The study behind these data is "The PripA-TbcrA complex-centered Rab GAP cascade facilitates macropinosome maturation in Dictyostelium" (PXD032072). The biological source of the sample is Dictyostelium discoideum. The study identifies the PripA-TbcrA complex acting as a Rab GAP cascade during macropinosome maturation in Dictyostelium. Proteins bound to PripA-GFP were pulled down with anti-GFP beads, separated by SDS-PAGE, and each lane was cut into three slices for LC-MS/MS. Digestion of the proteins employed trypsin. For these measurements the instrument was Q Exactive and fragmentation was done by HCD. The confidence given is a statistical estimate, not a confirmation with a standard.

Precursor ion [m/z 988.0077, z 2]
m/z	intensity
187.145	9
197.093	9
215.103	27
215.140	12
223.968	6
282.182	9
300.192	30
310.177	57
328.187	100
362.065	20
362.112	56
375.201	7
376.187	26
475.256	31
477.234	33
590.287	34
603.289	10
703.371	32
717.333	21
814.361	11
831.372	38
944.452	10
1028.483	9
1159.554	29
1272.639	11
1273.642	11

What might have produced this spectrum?
#1 [Acetyl]-ATIFDILNTLNNNNNNK - 0.99

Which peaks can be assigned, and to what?
328.187 [b3]; 310.177 [b3-H2O]; 831.372 [y7]; 590.287 [b5]; 477.234 [int TIFD]; 703.371 [b6]; 475.256 [b4]; 300.192 [a3]; 1159.554 [y10]; 215.103 [b2]; 376.187 [int IFD]; 717.333 [y6]; 215.140 [int TI]; 1273.642 [y11 13C]; 1272.639 [y11]; 944.452 [y8]; 603.289 [y5]; 187.145 [int TI-CO]; 197.093 [b2-H2O]; 1028.483 [y9-NH3]; 375.201 [y3]

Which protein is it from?
Small heat shock protein hspG12 (hspG12, Q76NU5), residues 2 to 18.

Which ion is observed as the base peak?
m/z 328.187 is due to b3, that is, the first 3 residues (ATI), charge 1+.

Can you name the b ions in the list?
b2, b3, b4, b5 and b6.

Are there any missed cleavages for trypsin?
The peptide contains none.